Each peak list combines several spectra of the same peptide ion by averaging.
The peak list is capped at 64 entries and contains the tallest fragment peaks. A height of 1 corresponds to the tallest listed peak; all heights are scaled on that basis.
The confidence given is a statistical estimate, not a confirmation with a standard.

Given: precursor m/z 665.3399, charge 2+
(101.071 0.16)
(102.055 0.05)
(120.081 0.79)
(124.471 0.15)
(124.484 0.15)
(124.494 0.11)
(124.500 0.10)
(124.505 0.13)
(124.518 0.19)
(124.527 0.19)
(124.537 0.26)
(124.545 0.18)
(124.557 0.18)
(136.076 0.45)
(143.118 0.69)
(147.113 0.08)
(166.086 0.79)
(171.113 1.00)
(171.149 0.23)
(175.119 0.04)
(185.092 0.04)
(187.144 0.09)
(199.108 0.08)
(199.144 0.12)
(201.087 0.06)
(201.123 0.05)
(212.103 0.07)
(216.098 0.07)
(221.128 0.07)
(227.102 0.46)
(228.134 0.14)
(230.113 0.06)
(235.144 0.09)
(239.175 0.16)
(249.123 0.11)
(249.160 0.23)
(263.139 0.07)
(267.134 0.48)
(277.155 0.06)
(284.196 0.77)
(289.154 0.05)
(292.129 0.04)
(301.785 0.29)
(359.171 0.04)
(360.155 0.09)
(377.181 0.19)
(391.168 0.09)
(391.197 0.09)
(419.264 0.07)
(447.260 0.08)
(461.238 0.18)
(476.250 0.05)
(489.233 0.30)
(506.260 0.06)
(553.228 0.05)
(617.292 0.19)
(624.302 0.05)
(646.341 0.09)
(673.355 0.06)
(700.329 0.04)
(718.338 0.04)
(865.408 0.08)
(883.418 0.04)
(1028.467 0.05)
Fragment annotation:
* 101.071 = Imm-Q
* 102.055 = Imm-E
* 120.081 = Imm-F
* 136.076 = Imm-Y
* 143.118 = a2
* 166.086 = y1
* 171.113 = b2
* 199.108 = internal-PE-CO
* 212.103 = internal-QT-H2O
* 227.102 = internal-PE
* 228.134 = internal-VQ
* 230.113 = internal-QT
* 235.144 = internal-YV-CO
* 249.123 = y2-H2O
* 249.160 = internal-LY-CO
* 263.139 = internal-YV
* 267.134 = y2
* 277.155 = internal-LY
* 284.196 = b3
* 377.181 = y3-H2O
* 391.197 = internal-YVQ
* 419.264 = a4
* 447.260 = b4
* 476.250 = y4-H2O
* 489.233 = internal-PEYV
* 553.228 = internal-YPEY
* 617.292 = internal-PEYVQ
* 673.355 = b6
* 718.338 = internal-PEYVQT
* 865.408 = y7-H2O
* 883.418 = y7
* 1028.467 = y8-H2O
Leading candidate: AVLYPEYVQTF (prob. 99%)
Molecular formula: C65H92N12O18
Calculated monoisotopic mass: 1328.6653 Da
Bonds covered: 6 of 10
Protein match: Lipophilic envelope-spanning tunnel protein B (letB, P76272)
Order not fixed by the main ion series: A1-V2, P5-E6, Y7-Q9

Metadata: Sample origin: Escherichia coli. Frag. method: HCD.